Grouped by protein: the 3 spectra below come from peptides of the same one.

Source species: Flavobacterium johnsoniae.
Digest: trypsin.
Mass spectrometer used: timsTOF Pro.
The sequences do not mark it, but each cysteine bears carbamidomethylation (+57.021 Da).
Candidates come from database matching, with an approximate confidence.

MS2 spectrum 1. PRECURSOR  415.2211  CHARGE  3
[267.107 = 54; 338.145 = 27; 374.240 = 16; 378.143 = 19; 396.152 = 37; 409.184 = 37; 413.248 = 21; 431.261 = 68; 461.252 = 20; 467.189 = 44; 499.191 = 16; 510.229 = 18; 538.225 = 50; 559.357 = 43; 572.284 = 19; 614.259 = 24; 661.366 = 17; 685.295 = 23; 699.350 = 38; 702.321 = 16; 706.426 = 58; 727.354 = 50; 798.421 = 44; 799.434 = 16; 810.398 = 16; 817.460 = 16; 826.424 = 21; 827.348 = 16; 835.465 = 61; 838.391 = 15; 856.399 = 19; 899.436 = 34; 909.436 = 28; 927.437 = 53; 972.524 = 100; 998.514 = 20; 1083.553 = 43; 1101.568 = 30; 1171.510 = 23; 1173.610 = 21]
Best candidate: AAEHEFKGGAVK (confidence 99%)
Interpreted peaks: 374.240 = y4, 431.261 = y5, 559.357 = y6, 706.426 = y7, 835.465 = y8, 972.524 = y9, 1101.568 = y10, 409.184 = b4, 538.225 = b5, 685.295 = b6, 927.437 = b9, 817.460 = y8-18, 1083.553 = y10-18, 510.229 = a5, 899.436 = a9, 267.107 = int(EH), 338.145 = int(AEH), 378.143 = int(EHE-18), 396.152 = int(EHE), 467.189 = int(AEHE)

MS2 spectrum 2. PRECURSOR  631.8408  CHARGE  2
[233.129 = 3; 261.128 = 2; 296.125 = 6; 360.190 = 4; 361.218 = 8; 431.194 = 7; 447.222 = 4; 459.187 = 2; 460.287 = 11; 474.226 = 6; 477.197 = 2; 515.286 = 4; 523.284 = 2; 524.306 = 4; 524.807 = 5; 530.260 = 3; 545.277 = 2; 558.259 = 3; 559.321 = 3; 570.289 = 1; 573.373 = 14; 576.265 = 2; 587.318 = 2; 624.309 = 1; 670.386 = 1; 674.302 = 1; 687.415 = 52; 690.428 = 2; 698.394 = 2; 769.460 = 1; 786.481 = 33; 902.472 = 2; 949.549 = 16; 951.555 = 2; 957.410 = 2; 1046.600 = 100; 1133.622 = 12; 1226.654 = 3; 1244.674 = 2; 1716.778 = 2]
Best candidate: ESPYVNLVVSR (confidence 99%)
Interpreted peaks: 361.218 = y3, 460.287 = y4, 573.373 = y5, 687.415 = y6, 786.481 = y7, 949.549 = y8, 1046.600 = y9, 1133.622 = y10, 477.197 = b4, 576.265 = b5, 902.472 = b8, 670.386 = y6-17, 769.460 = y7-17, 515.286 = y9-17^2, 296.125 = b3-18, 459.187 = b4-18, 558.259 = b5-18, 360.190 = int(PYV), 447.222 = int(SPYV), 587.318 = int(PYVNL)

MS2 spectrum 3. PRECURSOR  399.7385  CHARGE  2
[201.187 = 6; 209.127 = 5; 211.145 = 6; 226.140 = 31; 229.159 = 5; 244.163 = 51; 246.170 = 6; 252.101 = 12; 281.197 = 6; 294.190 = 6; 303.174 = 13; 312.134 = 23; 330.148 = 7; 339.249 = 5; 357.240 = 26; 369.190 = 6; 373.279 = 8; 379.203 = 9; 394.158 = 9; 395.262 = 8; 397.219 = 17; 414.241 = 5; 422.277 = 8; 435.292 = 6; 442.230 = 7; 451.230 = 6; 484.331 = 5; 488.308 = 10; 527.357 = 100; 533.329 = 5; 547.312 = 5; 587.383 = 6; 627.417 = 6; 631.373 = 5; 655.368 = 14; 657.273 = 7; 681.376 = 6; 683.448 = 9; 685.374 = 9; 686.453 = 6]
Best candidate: DGVGLLPK (confidence 95%)
Interpreted peaks: 244.163 = y2, 527.357 = y5, 683.448 = y7, 442.230 = b5

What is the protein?
Lipoprotein (SAMN05444388_11834, A0A1M5VLB3).

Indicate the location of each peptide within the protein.
DGVGLLPK (158-165), ESPYVNLVVSR (223-233), AAEHEFKGGAVK (257-268).

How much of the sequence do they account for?
11% coverage, from 31 of 270 residues.